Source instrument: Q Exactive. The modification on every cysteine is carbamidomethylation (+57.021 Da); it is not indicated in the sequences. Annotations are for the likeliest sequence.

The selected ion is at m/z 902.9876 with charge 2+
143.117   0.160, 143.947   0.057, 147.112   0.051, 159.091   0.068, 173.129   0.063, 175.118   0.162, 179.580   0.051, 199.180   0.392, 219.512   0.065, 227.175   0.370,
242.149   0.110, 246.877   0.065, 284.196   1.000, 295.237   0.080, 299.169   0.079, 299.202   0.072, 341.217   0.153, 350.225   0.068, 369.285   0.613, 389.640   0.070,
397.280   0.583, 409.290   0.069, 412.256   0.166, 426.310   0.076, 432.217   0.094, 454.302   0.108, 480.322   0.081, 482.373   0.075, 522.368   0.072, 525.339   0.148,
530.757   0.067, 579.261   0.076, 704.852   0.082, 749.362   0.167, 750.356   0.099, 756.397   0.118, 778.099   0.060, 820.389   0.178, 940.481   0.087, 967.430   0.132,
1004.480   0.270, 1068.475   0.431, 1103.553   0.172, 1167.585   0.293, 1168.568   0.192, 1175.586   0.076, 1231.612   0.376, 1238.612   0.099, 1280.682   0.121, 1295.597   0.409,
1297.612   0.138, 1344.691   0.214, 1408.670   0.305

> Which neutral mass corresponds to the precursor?
Computed: 1803.961 Da. Method: (m/z − 1.00728) × 2.

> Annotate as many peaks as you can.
{"y1": 175.118, "a2": 199.180, "b2": 227.175, "int IGA": 242.149, "b3": 284.196, "int GIIG": 341.217, "a4": 369.285, "b4": 397.280, "y4": 432.217, "y5": 579.261, "y14^2": 704.852, "y7": 749.362, "y7 M+1": 750.356, "y8-CH4SO": 756.397, "y8": 820.389, "y9": 967.430, "y10-CH4SO": 1004.480, "y10": 1068.475, "y11-CH4SO": 1103.553, "y13-CH4SO": 1231.612, "y12": 1238.612, "y13": 1295.597, "y14-CH4SO": 1344.691, "y14": 1408.670}

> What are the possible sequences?
1. LIGIIGAVTM(ox)AGIM(ox)AADR (prob. 99%)